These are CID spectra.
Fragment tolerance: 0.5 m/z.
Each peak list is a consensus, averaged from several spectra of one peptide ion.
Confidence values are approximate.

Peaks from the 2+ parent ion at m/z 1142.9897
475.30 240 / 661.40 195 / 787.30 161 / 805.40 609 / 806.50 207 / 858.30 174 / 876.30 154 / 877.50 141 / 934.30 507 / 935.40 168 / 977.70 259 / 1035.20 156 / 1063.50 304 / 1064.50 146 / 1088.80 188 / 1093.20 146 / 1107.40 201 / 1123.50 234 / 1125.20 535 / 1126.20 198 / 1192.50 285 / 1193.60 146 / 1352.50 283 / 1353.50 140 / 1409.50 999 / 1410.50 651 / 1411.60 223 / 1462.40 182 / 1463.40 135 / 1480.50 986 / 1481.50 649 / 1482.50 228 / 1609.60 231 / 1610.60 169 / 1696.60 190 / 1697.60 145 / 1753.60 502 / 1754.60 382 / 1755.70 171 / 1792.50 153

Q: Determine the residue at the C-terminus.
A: K (lysine).

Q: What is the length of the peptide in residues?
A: Length: 23 residues.

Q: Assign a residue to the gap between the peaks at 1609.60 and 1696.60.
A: Gap: 87.00 | Match: serine (S) | Residue mass: 87.03

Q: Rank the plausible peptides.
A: SEDSLGSEAGC[Carbamidomethyl]EEEGSSVSGLAK
Posterior probability: 99%
Close rivals: none in contention

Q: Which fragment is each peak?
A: [(475.30, "y5"), (661.40, "y7"), (787.30, "b8-H2O or y9-H2O"), (805.40, "y9"), (806.50, "y9 isotope"), (858.30, "b9-H2O"), (876.30, "b9"), (934.30, "y10"), (935.40, "y10 isotope"), (977.70, "y20 2+"), (1035.20, "y21 2+"), (1063.50, "y11"), (1064.50, "y11 isotope"), (1093.20, "b11"), (1192.50, "y12"), (1193.60, "y12 isotope"), (1352.50, "y13"), (1353.50, "y13 isotope"), (1409.50, "y14"), (1410.50, "y14 isotope"), (1462.40, "b14-H2O"), (1463.40, "b14-H2O isotope"), (1480.50, "y15 or b14"), (1609.60, "y16"), (1610.60, "y16 isotope"), (1696.60, "y17"), (1697.60, "y17 isotope"), (1753.60, "y18"), (1754.60, "y18 isotope"), (1792.50, "b18-H2O")]

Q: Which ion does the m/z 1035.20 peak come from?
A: For m/z 1035.20, the assignment is y21 2+: the last 21 residues (DSLGSEAGCEEEGSSVSGLAK), charge 2+.